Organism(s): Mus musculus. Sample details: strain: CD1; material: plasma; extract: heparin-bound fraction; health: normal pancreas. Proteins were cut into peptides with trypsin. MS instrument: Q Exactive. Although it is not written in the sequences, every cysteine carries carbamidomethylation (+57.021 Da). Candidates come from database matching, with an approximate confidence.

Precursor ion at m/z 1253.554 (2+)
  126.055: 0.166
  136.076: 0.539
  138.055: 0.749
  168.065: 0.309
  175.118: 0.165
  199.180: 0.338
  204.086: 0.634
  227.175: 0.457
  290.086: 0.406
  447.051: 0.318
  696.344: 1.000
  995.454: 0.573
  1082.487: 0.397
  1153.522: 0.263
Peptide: ILYYSCEYNFASPSN[Deamidated]SFWTR, 0.90
Elemental formula: C116H156N26O35S; Monoisotopic mass: 2505.0947 Da; Matched intensity: 59%; Bond coverage: 6 of 19; Species: Mus musculus; Residues whose order the peaks leave open: Y3-F10, P13-N15, S16-T19
Assigned peaks:
175.118  y1
696.344  y5
995.454  y8
1082.487  y9
1153.522  y10
227.175  b2
199.180  a2
136.076  imm. Y